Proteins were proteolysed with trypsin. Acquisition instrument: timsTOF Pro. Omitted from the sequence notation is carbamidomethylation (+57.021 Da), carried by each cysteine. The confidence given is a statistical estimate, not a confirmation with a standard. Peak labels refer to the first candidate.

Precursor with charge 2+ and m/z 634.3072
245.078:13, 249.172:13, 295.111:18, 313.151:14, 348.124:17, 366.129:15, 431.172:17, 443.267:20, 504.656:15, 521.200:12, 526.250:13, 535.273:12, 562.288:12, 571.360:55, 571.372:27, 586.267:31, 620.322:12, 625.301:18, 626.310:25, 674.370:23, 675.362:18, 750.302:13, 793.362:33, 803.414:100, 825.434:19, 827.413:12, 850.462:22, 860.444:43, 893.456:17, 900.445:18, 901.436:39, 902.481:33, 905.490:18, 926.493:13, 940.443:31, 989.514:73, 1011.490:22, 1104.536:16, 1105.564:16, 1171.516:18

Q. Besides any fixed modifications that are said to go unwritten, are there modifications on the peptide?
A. No.

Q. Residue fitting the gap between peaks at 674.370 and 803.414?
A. The spacing comes out at 129.044. That corresponds to glutamate (E), residue mass 129.043.

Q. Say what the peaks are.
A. 366.129 is b3, 625.301 is p-H2O++, 674.370 is y6, 803.414 is y7, 902.481 is y8, 989.514 is y9, 1104.536 is y10

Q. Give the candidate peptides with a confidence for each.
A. YDSVEIDELGK
Conf.: secure, 99%

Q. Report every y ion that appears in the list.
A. y6, y7, y8, y9 and y10.

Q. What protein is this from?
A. Phosphatidylethanolamine binding protein 1 (pebp1, A0A8D0DF43, Sander lucioperca), residues 29 to 39.

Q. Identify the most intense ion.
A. The identity of the m/z 803.414 peak is y7: the last 7 residues (EIDELGK), charge 1+.